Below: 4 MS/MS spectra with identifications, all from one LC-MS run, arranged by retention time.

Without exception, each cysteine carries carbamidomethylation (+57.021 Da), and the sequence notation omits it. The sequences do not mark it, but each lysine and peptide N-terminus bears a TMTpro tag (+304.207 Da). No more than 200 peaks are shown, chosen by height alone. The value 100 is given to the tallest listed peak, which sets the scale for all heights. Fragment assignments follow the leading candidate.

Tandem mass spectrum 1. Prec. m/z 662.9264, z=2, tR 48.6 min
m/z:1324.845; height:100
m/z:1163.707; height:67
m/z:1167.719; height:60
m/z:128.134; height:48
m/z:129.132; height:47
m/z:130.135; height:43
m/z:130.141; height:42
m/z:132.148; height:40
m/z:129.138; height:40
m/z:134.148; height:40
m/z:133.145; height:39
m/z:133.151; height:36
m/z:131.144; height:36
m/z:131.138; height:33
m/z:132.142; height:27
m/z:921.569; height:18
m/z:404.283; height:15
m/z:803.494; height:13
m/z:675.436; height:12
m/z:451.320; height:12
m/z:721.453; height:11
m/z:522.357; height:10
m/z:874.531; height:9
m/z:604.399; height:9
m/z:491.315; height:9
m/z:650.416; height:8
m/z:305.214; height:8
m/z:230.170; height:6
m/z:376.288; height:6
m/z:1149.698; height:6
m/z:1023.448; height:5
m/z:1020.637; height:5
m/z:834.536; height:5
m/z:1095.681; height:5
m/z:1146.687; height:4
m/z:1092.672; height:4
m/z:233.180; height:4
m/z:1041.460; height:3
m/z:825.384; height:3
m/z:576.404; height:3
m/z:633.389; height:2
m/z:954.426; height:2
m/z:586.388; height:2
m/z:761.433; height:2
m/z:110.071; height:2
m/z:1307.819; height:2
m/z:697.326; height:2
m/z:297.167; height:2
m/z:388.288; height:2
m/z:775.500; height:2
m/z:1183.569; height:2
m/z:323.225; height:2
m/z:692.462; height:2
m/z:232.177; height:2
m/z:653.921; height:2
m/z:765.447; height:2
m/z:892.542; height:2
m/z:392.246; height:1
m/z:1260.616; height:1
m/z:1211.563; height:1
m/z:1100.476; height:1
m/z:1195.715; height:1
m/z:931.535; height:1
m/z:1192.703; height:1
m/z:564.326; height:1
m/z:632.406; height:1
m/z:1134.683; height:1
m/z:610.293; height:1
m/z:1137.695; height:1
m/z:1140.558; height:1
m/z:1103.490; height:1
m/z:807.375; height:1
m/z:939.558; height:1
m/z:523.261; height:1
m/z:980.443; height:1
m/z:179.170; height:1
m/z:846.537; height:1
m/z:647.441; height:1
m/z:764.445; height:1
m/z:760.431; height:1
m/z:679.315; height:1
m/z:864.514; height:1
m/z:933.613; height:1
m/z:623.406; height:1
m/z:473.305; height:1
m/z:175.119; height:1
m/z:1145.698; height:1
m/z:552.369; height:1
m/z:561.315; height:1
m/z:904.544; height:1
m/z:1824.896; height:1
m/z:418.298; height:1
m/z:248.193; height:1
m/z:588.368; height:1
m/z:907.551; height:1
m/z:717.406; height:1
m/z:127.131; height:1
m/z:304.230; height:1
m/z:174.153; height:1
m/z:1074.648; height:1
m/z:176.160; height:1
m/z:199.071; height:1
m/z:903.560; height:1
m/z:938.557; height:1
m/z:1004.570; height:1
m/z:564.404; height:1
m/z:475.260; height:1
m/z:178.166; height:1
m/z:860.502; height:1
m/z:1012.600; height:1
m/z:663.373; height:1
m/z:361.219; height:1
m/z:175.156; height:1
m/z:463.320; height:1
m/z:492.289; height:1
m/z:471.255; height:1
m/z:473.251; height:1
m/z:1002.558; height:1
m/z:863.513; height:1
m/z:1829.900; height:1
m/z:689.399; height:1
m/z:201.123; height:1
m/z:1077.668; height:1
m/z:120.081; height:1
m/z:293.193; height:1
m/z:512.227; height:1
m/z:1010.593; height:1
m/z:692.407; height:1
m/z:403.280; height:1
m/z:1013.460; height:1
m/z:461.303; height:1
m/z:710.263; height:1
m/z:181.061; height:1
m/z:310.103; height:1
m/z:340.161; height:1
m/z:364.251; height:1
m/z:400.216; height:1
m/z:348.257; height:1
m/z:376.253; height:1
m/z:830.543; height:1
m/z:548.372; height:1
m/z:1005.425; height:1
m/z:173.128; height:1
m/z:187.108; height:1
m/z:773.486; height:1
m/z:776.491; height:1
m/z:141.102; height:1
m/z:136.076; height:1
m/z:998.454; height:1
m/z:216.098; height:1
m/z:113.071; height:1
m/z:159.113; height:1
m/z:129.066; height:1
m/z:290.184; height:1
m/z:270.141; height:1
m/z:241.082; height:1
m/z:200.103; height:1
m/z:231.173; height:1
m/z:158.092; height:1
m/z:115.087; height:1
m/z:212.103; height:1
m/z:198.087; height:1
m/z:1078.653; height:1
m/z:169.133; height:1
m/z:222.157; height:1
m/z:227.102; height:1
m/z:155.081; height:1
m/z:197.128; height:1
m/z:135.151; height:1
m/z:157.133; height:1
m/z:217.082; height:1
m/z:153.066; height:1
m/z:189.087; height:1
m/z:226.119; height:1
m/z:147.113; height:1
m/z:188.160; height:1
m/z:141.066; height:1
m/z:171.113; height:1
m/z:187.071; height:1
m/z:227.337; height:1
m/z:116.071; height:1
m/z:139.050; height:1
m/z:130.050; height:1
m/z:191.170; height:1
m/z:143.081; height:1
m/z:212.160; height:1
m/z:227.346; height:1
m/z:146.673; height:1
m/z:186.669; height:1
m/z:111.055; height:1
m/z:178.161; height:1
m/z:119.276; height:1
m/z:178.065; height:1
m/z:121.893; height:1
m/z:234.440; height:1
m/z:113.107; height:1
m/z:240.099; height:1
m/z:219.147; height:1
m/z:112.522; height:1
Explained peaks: reporter ion at 127.13 | reporter ion at 128.13 | reporter ion at 129.13 | reporter ion at 129.14 | reporter ion at 130.14 | reporter ion at 130.14 | reporter ion at 131.14 | reporter ion at 131.14 | reporter ion at 132.14 | reporter ion at 132.15 | reporter ion at 133.15 | reporter ion at 133.15 | reporter ion at 134.15 | reporter ion at 135.15 | intact tag at 305.21 | a1 at 376.29 | int. SLAQ at 400.22 | b1 at 404.28 | y1 at 451.32 | a2 at 463.32 | b2-H2O at 473.31 | b2 at 491.32 | y2 at 522.36 | a3 at 576.40 | b3-H2O at 586.39 | b3 at 604.40 | y3-H2O at 632.41 | y3-NH3 at 633.39 | a4 at 647.44 | y3 at 650.42 | precursor-H2O^2+ at 653.92 | b4 at 675.44 | y4 at 721.45 | a5 at 775.50 | b5 at 803.49 | y5 at 834.54 | a6 at 846.54 | b6 at 874.53 | y6-H2O at 903.56 | y6-NH3 at 904.54 | y6 at 921.57 | precursor at 1324.85
Ranking:
* VSLAQAK [99%]
Mods: only the fixed ones; Elemental formula: C47[13C]14H107N11[15N]4O16; Matched intensity: 74%; Precursor neutral mass: 1323.838 Da

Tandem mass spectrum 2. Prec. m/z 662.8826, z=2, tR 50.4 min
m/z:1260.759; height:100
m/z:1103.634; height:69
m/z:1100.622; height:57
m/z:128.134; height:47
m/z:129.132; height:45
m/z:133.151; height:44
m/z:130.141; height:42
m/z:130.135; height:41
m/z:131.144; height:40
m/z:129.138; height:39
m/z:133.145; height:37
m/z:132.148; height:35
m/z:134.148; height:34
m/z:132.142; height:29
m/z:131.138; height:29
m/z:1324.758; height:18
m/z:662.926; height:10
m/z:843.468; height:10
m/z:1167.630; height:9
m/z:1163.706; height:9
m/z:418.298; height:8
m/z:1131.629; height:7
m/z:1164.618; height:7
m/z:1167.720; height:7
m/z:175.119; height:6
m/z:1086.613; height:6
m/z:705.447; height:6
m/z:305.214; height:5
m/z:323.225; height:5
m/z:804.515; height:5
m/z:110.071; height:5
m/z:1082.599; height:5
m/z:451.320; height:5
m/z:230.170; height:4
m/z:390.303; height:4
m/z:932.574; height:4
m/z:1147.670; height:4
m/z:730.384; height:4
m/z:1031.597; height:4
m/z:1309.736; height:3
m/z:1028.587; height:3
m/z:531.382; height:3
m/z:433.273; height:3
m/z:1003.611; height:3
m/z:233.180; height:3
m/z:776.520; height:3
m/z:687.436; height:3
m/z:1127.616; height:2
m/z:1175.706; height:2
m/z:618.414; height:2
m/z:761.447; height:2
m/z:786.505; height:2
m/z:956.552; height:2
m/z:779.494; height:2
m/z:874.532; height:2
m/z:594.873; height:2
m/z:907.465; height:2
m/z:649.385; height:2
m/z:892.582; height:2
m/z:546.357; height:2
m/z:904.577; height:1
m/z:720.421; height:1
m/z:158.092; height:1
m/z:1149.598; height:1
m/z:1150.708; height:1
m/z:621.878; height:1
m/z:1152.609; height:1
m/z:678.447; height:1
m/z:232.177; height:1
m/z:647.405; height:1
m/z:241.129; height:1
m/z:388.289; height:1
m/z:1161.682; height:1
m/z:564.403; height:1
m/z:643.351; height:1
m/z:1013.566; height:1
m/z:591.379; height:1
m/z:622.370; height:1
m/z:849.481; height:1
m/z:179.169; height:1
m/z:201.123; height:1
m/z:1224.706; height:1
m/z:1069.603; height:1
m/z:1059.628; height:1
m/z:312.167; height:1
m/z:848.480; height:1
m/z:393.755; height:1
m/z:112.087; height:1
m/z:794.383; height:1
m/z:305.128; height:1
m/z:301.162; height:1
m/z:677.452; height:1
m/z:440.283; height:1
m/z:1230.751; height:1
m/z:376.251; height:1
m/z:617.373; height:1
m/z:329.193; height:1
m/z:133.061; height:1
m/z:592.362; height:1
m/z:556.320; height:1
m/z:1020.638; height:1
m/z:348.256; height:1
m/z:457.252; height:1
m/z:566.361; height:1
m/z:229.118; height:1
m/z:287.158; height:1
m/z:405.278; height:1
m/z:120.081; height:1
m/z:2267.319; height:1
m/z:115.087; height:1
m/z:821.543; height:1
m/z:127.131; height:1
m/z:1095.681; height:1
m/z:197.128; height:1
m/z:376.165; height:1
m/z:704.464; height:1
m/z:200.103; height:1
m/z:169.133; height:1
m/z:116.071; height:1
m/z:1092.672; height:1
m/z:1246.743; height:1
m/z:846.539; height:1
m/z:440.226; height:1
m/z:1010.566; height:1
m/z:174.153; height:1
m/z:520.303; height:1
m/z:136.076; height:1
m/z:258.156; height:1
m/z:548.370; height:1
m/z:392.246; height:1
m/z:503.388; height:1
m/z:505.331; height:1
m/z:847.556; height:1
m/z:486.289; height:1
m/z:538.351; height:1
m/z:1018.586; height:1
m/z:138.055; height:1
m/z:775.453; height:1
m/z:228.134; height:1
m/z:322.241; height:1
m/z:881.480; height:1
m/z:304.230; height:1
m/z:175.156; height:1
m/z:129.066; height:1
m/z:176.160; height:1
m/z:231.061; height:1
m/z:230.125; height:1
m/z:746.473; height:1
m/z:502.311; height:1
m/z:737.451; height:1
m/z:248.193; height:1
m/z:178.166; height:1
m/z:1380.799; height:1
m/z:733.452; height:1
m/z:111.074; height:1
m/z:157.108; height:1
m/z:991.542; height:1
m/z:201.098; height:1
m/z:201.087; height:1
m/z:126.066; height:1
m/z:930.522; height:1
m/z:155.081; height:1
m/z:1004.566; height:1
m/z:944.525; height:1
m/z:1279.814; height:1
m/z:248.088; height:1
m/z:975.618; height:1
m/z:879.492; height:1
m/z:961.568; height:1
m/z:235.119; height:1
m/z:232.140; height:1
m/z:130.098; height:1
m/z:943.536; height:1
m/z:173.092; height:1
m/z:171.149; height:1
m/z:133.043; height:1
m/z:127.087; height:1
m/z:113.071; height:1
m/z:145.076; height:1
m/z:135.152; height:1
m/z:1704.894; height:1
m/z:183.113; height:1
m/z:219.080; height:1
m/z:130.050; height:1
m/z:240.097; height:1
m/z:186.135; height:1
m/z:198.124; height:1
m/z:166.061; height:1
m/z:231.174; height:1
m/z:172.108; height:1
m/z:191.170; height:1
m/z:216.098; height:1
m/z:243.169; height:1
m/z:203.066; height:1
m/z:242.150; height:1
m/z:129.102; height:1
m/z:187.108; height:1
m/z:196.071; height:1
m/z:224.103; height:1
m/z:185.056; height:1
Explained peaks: immonium R-NH3 at 112.09 | reporter ion at 127.13 | reporter ion at 128.13 | reporter ion at 129.13 | reporter ion at 129.14 | reporter ion at 130.14 | reporter ion at 130.14 | reporter ion at 131.14 | reporter ion at 131.14 | reporter ion at 132.14 | reporter ion at 132.15 | reporter ion at 133.15 | reporter ion at 133.15 | reporter ion at 134.15 | reporter ion at 135.15 | y1-H2O at 157.11 | y1-NH3 at 158.09 | y1 at 175.12 | y2-CH4SO at 258.16 | y2-NH3 at 305.13 | intact tag at 305.21 | y3-CH4SO at 329.19 | y3-NH3 at 376.17 | a1 at 390.30 | b1 at 418.30 | y4-CH4SO at 457.25 | a2 at 503.39 | b2 at 531.38 | y5-CH4SO at 556.32 | b3 at 618.41 | y6-CH4SO at 643.35 | a4 at 677.45 | b4-H2O at 687.44 | b4 at 705.45 | y7-CH4SO at 730.38 | a5 at 776.52 | b5-H2O at 786.51 | y7 at 794.38 | b5 at 804.52 | y8-CH4SO at 843.47 | a6 at 904.58 | y8 at 907.47 | b6 at 932.57 | a7 at 975.62 | b7 at 1003.61 | precursor at 1324.76
Ranking:
* ILSSVQAM[Oxidation]R [90%]
Mods: oxidation on M8; Elemental formula: C50[13C]7H102N14[15N]2O17S; Matched intensity: 58%; Protein: receptor protein-tyrosine kinase (Epha4, D3ZZK3); Precursor neutral mass: 1323.751 Da

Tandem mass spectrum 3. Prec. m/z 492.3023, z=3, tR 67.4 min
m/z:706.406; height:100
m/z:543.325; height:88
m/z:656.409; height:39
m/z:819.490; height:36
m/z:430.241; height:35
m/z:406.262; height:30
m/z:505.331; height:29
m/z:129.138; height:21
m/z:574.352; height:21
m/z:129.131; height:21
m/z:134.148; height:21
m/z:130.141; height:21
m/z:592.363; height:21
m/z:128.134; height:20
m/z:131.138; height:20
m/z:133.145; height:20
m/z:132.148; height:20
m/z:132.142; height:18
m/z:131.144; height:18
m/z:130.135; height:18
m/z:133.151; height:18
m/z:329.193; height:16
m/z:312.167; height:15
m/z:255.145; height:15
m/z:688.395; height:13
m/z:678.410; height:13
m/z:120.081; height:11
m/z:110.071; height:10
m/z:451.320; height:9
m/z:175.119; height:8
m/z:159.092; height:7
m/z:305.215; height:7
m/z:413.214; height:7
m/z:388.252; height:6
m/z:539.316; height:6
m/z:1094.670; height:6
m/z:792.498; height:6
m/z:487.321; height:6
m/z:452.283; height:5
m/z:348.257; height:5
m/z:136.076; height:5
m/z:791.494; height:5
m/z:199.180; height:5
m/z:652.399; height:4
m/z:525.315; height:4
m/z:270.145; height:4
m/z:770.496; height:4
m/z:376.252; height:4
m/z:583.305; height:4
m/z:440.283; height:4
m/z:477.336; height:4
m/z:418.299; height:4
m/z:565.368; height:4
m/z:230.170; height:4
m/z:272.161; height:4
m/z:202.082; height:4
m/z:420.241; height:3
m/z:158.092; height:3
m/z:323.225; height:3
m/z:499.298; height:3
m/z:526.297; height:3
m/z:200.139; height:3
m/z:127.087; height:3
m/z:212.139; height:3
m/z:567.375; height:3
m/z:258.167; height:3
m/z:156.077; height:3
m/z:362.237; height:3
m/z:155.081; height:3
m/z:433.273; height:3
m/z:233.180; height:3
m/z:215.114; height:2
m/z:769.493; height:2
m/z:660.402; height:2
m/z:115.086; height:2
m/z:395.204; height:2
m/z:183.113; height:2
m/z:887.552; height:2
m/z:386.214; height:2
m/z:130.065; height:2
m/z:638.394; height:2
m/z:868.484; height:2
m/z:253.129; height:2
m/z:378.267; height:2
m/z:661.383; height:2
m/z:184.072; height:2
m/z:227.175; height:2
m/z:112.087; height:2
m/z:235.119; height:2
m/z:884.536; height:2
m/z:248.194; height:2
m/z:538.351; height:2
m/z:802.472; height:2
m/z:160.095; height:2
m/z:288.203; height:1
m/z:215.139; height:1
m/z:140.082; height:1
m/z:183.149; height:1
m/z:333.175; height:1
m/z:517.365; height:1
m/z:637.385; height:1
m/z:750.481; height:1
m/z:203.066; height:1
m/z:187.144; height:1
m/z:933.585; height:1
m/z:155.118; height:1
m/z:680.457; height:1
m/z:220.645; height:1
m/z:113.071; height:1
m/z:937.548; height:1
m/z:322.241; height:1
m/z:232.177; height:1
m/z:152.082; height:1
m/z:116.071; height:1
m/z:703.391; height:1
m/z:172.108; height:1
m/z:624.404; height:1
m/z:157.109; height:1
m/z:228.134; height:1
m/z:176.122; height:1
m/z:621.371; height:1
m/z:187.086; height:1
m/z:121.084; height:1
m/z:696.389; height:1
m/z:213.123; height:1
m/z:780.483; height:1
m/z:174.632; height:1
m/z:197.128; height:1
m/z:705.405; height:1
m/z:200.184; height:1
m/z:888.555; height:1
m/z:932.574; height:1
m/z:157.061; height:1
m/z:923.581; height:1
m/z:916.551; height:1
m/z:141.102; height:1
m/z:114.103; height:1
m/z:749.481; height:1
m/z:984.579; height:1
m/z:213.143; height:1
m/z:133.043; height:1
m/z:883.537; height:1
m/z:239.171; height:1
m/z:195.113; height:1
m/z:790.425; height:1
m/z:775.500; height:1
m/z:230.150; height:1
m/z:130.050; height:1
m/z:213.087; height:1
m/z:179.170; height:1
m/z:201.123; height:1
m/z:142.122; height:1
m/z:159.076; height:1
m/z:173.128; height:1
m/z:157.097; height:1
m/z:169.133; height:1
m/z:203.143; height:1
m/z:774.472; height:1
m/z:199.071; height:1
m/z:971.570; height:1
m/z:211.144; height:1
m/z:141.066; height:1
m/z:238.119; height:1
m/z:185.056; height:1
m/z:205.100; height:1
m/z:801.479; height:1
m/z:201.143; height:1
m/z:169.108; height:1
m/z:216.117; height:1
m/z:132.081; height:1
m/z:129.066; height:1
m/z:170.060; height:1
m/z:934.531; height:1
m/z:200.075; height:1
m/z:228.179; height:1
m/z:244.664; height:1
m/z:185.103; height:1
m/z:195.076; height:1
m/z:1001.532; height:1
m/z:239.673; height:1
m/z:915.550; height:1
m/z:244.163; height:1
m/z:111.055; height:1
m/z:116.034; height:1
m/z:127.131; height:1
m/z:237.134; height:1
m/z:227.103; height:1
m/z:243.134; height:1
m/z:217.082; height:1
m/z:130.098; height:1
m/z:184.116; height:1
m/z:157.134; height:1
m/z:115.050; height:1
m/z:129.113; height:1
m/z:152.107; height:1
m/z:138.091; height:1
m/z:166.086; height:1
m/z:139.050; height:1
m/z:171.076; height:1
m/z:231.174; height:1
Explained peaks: immonium R-NH3 at 112.09 | int. GP-CO at 127.09 | reporter ion at 127.13 | reporter ion at 128.13 | immonium R at 129.11 | reporter ion at 129.13 | reporter ion at 129.14 | reporter ion at 130.14 | reporter ion at 130.14 | reporter ion at 131.14 | reporter ion at 131.14 | reporter ion at 132.14 | reporter ion at 132.15 | reporter ion at 133.15 | reporter ion at 133.15 | reporter ion at 134.15 | int. TG-H2O at 141.07 | int. GP at 155.08 | y1-H2O at 157.11 | y1-NH3 at 158.09 | int. TG at 159.08 | y1 at 175.12 | y1 isotope at 176.12 | int. SN-H2O at 184.07 | int. LT-CO at 187.14 | int. LT-H2O at 197.13 | int. LI-CO at 199.18 | int. NL-CO at 200.14 | int. LI-CO isotope at 200.18 | int. NL-CO isotope at 201.14 | int. SN at 202.08 | int. LT at 215.14 | int. LI at 227.18 | int. NL at 228.13 | int. LI isotope at 228.18 | y2-NH3 at 255.15 | int. LTG at 272.16 | intact tag at 305.22 | y3-NH3 at 312.17 | y3 at 329.19 | a1 at 378.27 | b1 at 406.26 | y4-NH3 at 413.21 | y4 at 430.24 | a2 at 477.34 | b2-H2O at 487.32 | b2 at 505.33 | y5-H2O at 525.32 | y5-NH3 at 526.30 | y5 at 543.33 | b3-H2O at 574.35 | b3 at 592.36 | y6-H2O at 638.39 | y6 at 656.41 | a4 at 678.41 | b4-H2O at 688.40 | b4 at 706.41 | y7 at 769.49 | a5 at 791.49 | b5-H2O at 801.48 | b5 at 819.49 | y8 at 883.54 | b6-NH3 at 915.55 | b6 at 932.57
Ranking:
* TVSNLILTGPR [99%]
Mods: only the fixed ones; Elemental formula: C59[13C]7H116N16[15N]2O19; Matched intensity: 77%; Protein: DEP domain containing MTOR-interacting protein (Deptor, A0A8I6AIZ7); Precursor neutral mass: 1473.885 Da

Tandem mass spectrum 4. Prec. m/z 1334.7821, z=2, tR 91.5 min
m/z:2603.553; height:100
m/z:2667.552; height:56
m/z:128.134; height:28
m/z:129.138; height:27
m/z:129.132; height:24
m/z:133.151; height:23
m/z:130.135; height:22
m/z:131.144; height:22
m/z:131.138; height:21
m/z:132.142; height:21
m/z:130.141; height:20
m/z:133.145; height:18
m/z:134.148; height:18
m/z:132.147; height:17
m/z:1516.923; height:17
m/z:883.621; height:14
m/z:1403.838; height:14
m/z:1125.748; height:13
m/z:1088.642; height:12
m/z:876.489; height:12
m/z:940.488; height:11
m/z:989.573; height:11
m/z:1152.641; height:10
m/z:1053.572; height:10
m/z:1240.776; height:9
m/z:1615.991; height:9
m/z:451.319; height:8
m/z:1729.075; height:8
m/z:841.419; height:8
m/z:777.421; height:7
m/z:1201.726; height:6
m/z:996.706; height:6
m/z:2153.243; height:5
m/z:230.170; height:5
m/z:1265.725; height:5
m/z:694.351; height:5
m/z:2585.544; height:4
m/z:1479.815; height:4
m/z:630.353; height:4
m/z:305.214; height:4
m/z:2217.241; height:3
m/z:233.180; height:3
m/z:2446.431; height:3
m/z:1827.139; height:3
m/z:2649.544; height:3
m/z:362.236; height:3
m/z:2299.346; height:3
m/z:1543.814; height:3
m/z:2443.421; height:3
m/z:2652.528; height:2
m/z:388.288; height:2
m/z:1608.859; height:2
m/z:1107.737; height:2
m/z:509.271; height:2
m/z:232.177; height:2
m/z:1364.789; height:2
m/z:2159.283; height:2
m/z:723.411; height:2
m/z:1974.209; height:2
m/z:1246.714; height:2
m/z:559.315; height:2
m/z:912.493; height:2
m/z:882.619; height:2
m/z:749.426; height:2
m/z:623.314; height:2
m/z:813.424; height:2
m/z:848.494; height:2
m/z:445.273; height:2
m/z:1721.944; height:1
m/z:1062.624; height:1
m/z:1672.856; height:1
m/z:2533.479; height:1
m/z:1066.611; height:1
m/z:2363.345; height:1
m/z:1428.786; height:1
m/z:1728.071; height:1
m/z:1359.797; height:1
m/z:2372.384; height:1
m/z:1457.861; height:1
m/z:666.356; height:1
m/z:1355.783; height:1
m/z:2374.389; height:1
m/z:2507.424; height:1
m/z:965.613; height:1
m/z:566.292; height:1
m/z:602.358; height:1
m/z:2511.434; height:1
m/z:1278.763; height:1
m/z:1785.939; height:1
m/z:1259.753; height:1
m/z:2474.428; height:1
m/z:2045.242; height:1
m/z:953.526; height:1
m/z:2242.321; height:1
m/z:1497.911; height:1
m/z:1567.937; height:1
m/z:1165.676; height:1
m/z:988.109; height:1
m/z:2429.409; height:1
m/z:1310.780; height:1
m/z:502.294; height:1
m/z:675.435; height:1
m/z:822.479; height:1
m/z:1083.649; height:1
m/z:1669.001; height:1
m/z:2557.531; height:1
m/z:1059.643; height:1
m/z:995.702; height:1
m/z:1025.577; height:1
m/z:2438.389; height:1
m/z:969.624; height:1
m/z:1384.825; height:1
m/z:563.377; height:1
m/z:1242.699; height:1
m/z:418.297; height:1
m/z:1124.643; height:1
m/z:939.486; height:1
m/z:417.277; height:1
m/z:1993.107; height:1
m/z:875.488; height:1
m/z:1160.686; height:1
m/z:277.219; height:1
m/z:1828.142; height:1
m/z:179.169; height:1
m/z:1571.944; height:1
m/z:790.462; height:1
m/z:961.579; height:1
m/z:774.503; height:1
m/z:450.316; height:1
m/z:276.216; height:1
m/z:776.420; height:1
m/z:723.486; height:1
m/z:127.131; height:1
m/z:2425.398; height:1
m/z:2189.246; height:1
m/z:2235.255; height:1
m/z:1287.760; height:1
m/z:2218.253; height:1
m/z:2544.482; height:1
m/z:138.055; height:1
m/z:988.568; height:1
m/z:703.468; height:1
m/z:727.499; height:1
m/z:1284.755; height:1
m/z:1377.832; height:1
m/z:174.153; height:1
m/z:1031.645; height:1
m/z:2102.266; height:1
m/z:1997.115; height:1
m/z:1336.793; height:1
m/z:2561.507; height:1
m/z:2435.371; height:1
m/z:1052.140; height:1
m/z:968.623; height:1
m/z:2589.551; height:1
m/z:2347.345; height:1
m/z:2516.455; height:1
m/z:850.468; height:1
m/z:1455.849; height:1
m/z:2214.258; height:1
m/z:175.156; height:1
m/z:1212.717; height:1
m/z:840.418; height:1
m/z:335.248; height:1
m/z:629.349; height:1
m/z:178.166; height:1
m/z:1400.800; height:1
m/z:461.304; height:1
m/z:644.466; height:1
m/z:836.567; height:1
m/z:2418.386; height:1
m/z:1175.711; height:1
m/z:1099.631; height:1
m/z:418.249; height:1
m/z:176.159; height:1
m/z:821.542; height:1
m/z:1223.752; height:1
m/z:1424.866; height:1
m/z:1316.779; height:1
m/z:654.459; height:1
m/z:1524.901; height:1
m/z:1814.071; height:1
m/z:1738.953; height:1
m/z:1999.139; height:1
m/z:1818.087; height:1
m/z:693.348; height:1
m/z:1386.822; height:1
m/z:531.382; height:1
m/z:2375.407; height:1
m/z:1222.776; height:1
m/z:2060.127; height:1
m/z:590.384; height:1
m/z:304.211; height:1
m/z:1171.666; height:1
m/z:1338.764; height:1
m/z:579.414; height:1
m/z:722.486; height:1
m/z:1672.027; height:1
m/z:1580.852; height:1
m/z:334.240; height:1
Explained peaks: reporter ion at 127.13 | reporter ion at 128.13 | reporter ion at 129.13 | reporter ion at 129.14 | reporter ion at 130.14 | reporter ion at 130.14 | reporter ion at 131.14 | reporter ion at 131.14 | reporter ion at 132.14 | reporter ion at 132.15 | reporter ion at 133.15 | reporter ion at 133.15 | reporter ion at 134.15 | intact tag at 305.21 | a1 at 334.24 | b1 at 362.24 | b2-CH4SO at 445.27 | y1 at 451.32 | b3-CH4SO at 502.29 | b2 at 509.27 | b4-CH4SO at 559.32 | b3 at 566.29 | b4 at 623.31 | b5-CH4SO at 630.35 | a5 at 666.36 | int. EIK at 675.44 | b5 at 694.35 | b6-CH4SO at 777.42 | int. DEIK at 790.46 | a6 at 813.42 | b6 at 841.42 | b7-CH4SO at 876.49 | y2 at 883.62 | a7 at 912.49 | b7 at 940.49 | y11^2+ at 988.11 | b8-CH4SO at 989.57 | y3 at 996.71 | a8 at 1025.58 | y13^2+ at 1052.14 | b8 at 1053.57 | b9-CH4SO at 1088.64 | y4-H2O at 1107.74 | a9 at 1124.64 | y4 at 1125.75 | b9 at 1152.64 | b10-CH4SO at 1201.73 | y5-NH3 at 1223.75 | y5 at 1240.78 | b10 at 1265.73 | b11-CH4SO at 1364.79 | y6-NH3 at 1386.82 | a11 at 1400.80 | y6 at 1403.84 | b11 at 1428.79 | b12-CH4SO at 1479.82 | y7 at 1516.92 | b12 at 1543.81 | b13-CH4SO at 1608.86 | y8 at 1615.99 | b13 at 1672.86 | b14-CH4SO at 1721.94 | y9 at 1729.08 | b14 at 1785.94
Ranking:
* GM[Oxidation]GGAFVLVLYDEIKK [99%]
Mods: oxidation on M2; Elemental formula: C105[13C]21H205N21[15N]6O32S; Matched intensity: 65%; Precursor neutral mass: 2667.550 Da

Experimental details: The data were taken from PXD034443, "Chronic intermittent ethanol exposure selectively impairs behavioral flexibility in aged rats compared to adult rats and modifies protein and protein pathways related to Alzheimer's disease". The specimen is from Rattus norvegicus. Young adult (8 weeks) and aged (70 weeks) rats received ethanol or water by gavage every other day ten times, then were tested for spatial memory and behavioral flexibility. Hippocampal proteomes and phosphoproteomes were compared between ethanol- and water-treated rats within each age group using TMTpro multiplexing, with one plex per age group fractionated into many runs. Sample details: material: hippocampus; time: aged (70 weeks old at start); tmt mix: ethanol gavage and water gavage rats; fraction: 14. The digest was prepared with trypsin. Acquisition instrument: Q Exactive HF.